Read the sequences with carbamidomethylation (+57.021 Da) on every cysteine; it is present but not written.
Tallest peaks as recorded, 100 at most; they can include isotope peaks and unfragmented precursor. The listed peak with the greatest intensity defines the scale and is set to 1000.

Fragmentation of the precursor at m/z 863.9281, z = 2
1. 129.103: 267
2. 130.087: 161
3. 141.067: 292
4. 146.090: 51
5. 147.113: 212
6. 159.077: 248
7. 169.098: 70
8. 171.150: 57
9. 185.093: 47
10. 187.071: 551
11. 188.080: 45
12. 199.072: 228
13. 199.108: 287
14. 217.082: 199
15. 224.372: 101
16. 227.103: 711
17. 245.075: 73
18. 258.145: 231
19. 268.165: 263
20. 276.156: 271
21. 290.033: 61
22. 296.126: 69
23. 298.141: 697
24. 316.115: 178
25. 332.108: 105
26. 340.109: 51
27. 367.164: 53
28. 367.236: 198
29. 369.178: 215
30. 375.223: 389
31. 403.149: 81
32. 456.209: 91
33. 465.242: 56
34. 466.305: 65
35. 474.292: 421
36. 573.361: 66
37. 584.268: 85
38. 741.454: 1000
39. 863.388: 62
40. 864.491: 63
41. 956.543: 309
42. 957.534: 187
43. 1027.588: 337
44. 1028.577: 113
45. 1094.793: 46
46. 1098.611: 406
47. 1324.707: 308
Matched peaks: {"147.113": "y1+", "276.156": "y2+", "375.223": "y3+", "474.292": "y4+", "573.361": "y5+", "741.454": "y7+", "956.543": "y9+", "1027.588": "y10+", "1098.611": "y11+", "1324.707": "y13+", "187.071": "b2+", "316.115": "b3+", "403.149": "b4+", "129.103": "y1-H2O+", "130.087": "y1-NH3+", "258.145": "y2-H2O+", "159.077": "a2+", "169.098": "internal PA", "185.093": "internal SP", "199.072": "internal ES-H2O", "199.108": "internal PE-CO", "217.082": "internal ES", "227.103": "internal PE", "245.075": "internal DE", "268.165": "internal PAV", "298.141": "internal PEA", "332.108": "internal DES", "367.236": "internal PAVV", "369.178": "internal PEAA", "456.209": "internal PEAAS", "466.305": "internal PAVVV", "584.268": "internal PEAASQ"}
Possible sequences:
#1 ADESPEAASQPAVVVEK: 99%
Formula: C73H119N19O29 | Mass error: -0.3 ppm | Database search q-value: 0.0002 | Protein: Uncharacterized protein (SMACR_06292, A0A8S8ZWH9) | Position in protein: 591-607 | Residues the ladder does not order: A1-D2, P5-E6, S9-Q10, P11-A12

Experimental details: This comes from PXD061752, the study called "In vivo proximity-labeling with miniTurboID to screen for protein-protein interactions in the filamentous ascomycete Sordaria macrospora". The sample was prepared from Sordaria macrospora. Sample conditions: material: mycelium, biotin affinity-enriched proteins; medium: Biomalt maize medium. Peptides were generated by digestion with trypsin. Tandem mass spectra were obtained on Q Exactive HF. Charge deconvolution was applied to those fragments whose charge was readable.